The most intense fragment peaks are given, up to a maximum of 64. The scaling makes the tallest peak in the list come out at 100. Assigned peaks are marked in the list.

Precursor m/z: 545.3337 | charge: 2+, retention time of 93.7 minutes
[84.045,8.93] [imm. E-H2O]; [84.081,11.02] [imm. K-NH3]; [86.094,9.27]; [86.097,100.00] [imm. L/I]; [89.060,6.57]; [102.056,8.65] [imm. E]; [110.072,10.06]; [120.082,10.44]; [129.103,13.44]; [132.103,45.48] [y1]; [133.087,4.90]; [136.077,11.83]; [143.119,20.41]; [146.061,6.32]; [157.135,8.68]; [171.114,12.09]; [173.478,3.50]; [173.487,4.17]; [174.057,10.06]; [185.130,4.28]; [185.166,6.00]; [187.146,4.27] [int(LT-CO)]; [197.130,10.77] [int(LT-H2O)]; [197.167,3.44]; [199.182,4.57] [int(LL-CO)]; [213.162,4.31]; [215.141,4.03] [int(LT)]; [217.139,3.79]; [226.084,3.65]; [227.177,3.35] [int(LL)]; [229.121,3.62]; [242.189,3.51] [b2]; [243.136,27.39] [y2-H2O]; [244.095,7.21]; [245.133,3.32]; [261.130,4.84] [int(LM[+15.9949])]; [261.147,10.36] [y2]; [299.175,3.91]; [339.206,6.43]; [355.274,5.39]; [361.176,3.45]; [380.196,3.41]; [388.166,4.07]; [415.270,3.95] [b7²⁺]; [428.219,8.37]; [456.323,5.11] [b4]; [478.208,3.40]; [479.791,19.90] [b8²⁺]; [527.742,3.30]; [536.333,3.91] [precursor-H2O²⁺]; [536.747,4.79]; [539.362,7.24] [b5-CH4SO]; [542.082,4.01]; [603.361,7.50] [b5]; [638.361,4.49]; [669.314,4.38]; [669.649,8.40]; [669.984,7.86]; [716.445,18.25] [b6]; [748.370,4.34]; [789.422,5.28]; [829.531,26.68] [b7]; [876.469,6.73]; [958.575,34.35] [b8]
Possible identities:
  KLTLM[+15.9949]LLEL (98%)
Molecular formula: C50H92N10O14S
Precursor error: +1.2 ppm
Bonds covered: 6 of 8
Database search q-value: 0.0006
From protein: Pericentrin (PCNT, O95613)
Taxon: Homo sapiens
Precursor neutral mass: 1088.653 Da

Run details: The sample material stems from Homo sapiens. The sample: run type: fraction series; strain: SK-N-MC expressing HLA-A*02:01; material: cells; health: Ewing sarcoma; treatment: interferon gamma; dose: 100 IU/mL; time: 24 h; extract: HLA class I peptides (bb7.2 immunoprecipitation); fraction: 1. Measurement was carried out with no protease digestion. The instrument in this experiment was Orbitrap Fusion; ions were fragmented by HCD.